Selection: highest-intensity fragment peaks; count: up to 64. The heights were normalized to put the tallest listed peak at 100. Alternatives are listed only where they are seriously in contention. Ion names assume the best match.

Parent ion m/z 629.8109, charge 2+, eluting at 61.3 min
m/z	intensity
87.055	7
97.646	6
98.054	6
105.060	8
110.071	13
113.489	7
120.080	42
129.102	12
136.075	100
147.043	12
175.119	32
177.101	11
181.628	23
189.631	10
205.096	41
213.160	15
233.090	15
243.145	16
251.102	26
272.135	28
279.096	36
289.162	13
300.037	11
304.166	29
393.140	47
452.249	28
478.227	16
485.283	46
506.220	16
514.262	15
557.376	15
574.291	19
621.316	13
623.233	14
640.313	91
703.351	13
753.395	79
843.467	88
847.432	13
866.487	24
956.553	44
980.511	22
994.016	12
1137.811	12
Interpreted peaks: [(87.055, "immonium N"), (120.080, "immonium F"), (129.102, "y1-H2O"), (136.075, "immonium Y"), (251.102, "a2"), (279.096, "b2"), (393.140, "b3"), (452.249, "y4"), (478.227, "a4"), (506.220, "b4"), (640.313, "y6"), (753.395, "y7"), (866.487, "y8"), (980.511, "y9")]
Assignment: YDNLIGMFGTK
Match probability: 0.99
Chemical formula: C57H87N13O17S; Monoisotopic mass: 1257.6064 Da; Share of listed intensity explained: 48%; Bonds covered: 5 of 10; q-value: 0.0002; Neutral mass: 1257.607 Da; Order not fixed by the main ion series: Y1-D2, G6-M7, F8-K11
Probably mixed in: GFVLGNDGVLLR/2 at m/z 630.36, with y1 175.119, b2 205.096, b3 304.166, y5 557.376, y8 843.467, y9 956.553

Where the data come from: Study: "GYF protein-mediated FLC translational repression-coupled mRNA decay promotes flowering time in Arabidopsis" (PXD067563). Derived from Arabidopsis thaliana. Sample details: material: seedlings; time: 1 week old; genotype: gyf-1 complemented with pGYF1-GYF1-GFP; treatment: GFP-Trap pull-down; extract: GFP-Trap immunoprecipitate, on-bead digest. Protease: trypsin. Tandem mass spectra were obtained on Orbitrap Eclipse by means of HCD fragmentation.